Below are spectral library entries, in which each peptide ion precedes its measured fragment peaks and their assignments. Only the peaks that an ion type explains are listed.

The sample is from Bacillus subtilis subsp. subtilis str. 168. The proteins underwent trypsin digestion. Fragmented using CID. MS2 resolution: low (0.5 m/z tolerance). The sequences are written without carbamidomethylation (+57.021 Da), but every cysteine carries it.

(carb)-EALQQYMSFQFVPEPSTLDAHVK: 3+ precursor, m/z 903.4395
484.40;31.4 (y9²⁺)
597.40;100.0 (y11²⁺)
647.04;24.7 (y12²⁺)
682.36;7.4 (y6)
720.60;11.7 (y13²⁺)
776.46;25.8 (b6)
822.69;25.7 (y21³⁺)
846.36;16.8 (y22³⁺)
858.33;14.7 (y15²⁺)
889.45;16.3 (b7-H2O)
967.38;71.9 (y9)
1048.58;27.7 (y18²⁺)
1112.83;55.0 (y19²⁺)
1141.25;7.6 (b9)
1176.91;55.9 (y20²⁺)
1193.68;42.1 (y11)
1194.64;13.4 (y11+i)
1233.54;13.6 (y21²⁺)
1268.98;42.1 (y22²⁺)
1416.62;14.7 (b11)
1515.68;37.6 (b12)
1516.80;17.2 (b12+i)
Est. probability: 85%